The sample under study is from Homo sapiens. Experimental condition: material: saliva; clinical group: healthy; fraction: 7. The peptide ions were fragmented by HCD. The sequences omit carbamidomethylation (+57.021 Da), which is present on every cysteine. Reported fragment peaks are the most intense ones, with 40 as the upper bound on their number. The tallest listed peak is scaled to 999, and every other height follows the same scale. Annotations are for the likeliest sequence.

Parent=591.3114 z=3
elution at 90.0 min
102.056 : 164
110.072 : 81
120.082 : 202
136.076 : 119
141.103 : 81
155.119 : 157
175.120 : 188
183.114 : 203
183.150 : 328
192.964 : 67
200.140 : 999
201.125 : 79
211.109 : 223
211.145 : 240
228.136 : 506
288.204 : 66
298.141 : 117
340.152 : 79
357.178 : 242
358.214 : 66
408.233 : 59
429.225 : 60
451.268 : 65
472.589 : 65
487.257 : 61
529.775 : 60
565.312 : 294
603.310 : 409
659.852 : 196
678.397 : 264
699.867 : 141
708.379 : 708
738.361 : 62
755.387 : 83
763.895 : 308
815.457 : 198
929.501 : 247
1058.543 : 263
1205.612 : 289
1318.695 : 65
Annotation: 175.120 (y1 +R), 288.204 (y2 +L), 451.268 (y3 +Y), 565.312 (y4 +N), 678.397 (y5 +I), 815.457 (y6 +H), 408.233 (y6^2+), 929.501 (y7 +N), 1058.543 (y8 +E), 529.775 (y8^2+), 1205.612 (y9 +F), 603.310 (y9^2+), 1318.695 (y10 +L), 659.852 (y10^2+), 708.379 (y11^2+ +P), 472.589 (y11^3+), 228.136 (b2 +NL), 357.178 (b3 +E), 699.867 (y11-NH3^2+), 763.895 (y12-H2O^2+), 211.109 (b2-NH3), 340.152 (b3-NH3), 200.140 (a2), 183.150 (int. PL-CO), 211.145 (int. PL), 358.214 (int. PLF), 487.257 (int. EPLF), 738.361 (int. PLFENH), 102.056 (immonium E), 110.072 (immonium H), 120.082 (immonium F), 136.076 (immonium Y)
Top hit: NLEPLFENHINYLR
Reliability: very strong, 99%
Alternative assignments: nothing close
Modifications: none | Elemental formula: C81H122N22O23 | Monoisotopic mass: 1770.9053 Da | Explained intensity: 90% | Bonds covered: 12 of 13 | Taxon: Homo sapiens